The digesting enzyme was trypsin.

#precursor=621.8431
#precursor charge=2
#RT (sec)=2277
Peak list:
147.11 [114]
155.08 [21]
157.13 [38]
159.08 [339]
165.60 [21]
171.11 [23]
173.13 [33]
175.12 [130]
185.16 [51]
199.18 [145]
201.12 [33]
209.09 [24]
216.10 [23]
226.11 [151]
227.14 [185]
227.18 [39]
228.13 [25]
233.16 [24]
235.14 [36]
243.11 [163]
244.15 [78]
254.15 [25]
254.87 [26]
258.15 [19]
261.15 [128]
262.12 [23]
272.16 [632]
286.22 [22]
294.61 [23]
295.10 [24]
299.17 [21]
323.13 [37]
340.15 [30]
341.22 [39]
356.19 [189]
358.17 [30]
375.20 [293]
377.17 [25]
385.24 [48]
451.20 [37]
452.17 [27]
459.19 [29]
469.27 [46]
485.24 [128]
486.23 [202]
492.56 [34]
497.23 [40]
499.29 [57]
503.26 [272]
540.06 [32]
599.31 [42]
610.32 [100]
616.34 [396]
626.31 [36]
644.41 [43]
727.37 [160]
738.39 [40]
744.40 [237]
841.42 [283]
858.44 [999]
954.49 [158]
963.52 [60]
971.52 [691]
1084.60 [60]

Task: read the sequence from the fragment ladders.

The precursor, m/z 621.8431 with charge state 2+, has neutral mass 1241.672 Da.

y ions read from the C-terminal end; the starting point is water plus a proton (19.018):
y1 147.11: +128.09 = K
y2 261.15: +114.04 = N
y3 375.20: +114.05 = N
y4 503.26: +128.06 = Q
y5 616.34: +113.08 = L/I
y6 744.40: +128.06 = Q
y7 858.44: +114.04 = N
y8 971.52: +113.08 = L/I
y9 1084.60: +113.08 = L/I
Gap from the last y ion to MH+: 158.08 = a gap that may be A + S, or G + T (this step gives no order)

Reading the b ions from the N-terminus, with a proton (1.007) as the start:
b2 159.08: +158.07 = a gap that may be A + S, or G + T (this step gives no order)
b3 272.16: +113.08 = L/I
b4 385.24: +113.08 = L/I
b5 499.29: +114.05 = N

Sequence with mass gaps: <158.07>LLNQLQNNK. Any L could be I.

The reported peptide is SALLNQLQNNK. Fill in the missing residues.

158.07 = SA (calculated 158.069)
Its calculated mass is 1241.673 Da, and the precursor gives 1241.672.

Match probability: 0.99
Peak annotations: 147.11 [y1] | 159.08 [b2] | 199.18 [int LL-CO] | 227.18 [int LL] | 228.13 [int LN] | 243.11 [int NQ] | 254.15 [b3-H2O] | 261.15 [y2] | 272.16 [b3] | 341.22 [int LLN] | 356.19 [int LNQ] | 358.17 [y3-NH3] | 375.20 [y3] | 385.24 [b4] | 469.27 [int LLNQ] | 485.24 [y4-H2O] | 486.23 [y4-NH3] | 499.29 [b5] | 503.26 [y4] | 599.31 [y5-NH3] | 610.32 [b6-NH3] | 616.34 [y5] | 727.37 [y6-NH3] | 744.40 [y6] | 841.42 [y7-NH3] | 858.44 [y7] | 954.49 [y8-NH3] | 971.52 [y8] | 1084.60 [y9]